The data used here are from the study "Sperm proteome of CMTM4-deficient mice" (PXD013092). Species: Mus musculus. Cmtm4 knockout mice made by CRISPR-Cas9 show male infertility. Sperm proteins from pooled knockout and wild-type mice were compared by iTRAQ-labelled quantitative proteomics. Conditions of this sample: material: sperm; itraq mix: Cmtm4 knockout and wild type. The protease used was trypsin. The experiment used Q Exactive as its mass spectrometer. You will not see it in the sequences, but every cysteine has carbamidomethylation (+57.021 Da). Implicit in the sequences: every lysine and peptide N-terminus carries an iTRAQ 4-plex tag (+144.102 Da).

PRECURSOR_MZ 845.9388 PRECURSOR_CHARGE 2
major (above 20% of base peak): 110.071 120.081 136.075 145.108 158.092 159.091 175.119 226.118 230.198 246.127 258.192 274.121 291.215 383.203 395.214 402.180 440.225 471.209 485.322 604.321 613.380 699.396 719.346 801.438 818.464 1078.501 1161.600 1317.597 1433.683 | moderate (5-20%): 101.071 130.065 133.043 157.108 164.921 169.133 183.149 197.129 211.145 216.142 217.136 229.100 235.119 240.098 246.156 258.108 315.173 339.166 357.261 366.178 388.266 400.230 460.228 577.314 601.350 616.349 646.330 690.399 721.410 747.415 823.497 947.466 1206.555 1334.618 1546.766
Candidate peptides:
1. LVQQMLDDFGPQR, 0.99
PTMs: only the fixed ones
Monoisotopic mass: 1689.8630 Da
Precursor error: +0.0 ppm
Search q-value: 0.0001
Precursor neutral mass: 1689.863 Da
Residues the ladder does not order: L6-D7, F9-G10, P11-Q12
Peak annotations: {"175.119": "y1+", "400.230": "y3+", "604.321": "y5+", "719.346": "y6+", "947.466": "y8+", "1078.501": "y9+", "1206.555": "y10+", "1334.618": "y11+", "1433.683": "y12+", "258.192": "b1+", "357.261": "b2+", "485.322": "b3+", "613.380": "b4+", "157.108": "y1-H2O+", "158.092": "y1-NH3+", "383.203": "y3-NH3+", "440.225": "y4-NH3+", "1317.597": "y11-NH3+", "230.198": "a1+", "101.071": "immonium Q", "120.081": "immonium F", "145.108": "cleaved tag"}